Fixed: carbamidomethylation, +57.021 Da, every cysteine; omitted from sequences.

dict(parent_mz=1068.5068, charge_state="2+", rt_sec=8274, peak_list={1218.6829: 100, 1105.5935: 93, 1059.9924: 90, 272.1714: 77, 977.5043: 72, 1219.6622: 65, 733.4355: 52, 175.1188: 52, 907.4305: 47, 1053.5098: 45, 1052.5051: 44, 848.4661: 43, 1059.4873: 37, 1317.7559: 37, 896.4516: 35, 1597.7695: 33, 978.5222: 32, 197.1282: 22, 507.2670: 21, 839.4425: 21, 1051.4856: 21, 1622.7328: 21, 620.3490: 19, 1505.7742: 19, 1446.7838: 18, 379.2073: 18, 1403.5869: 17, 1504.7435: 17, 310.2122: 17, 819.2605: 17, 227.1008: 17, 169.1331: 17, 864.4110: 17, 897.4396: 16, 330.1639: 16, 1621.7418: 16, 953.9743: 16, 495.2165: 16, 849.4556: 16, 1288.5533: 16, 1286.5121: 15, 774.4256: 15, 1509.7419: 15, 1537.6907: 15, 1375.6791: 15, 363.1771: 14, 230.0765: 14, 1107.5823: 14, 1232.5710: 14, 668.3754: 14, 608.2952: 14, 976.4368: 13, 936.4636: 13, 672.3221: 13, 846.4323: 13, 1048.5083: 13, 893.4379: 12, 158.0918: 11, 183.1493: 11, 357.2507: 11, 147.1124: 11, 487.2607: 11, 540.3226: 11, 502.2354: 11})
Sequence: NDDDETEVLKEDIIQGFR (prob. 0.99)
Mods: none | Intensity explained: 48% | Cleavages seen: 14 of 17 | Protein match: X-ray repair cross-complementing protein 5 (XRCC5, P13010) | Position in protein: 298-315 | Organism: Homo sapiens | Order taken from the database: N1-D2, D4-E5, G16-F17
Peak assignments: y1-NH3 (158.0918); y1 (175.1188); b2 (230.0765); int. TEV (330.1639); y3 (379.2073); y4 (507.2670); y5 (620.3490); y6 (733.4355); y13^2 (774.4256); b7 (819.2605); y7 (848.4661); y15^2 (896.4516); y16^2 (953.9743); y8 (977.5043); precursor-H2O^2 (1059.4873); precursor-NH3^2 (1059.9924); y9 (1105.5935); y10 (1218.6829); b11 (1288.5533); y11 (1317.7559); b12 (1403.5869); y12 (1446.7838)

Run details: The sample derives from Homo sapiens. Sample details: strain: K562; treatment: none (nuclear proteome); extract: nuclear extract, FASP digest; method: label-free, SAX fractionation; fraction: SAX pH 3. The fragments were produced by HCD.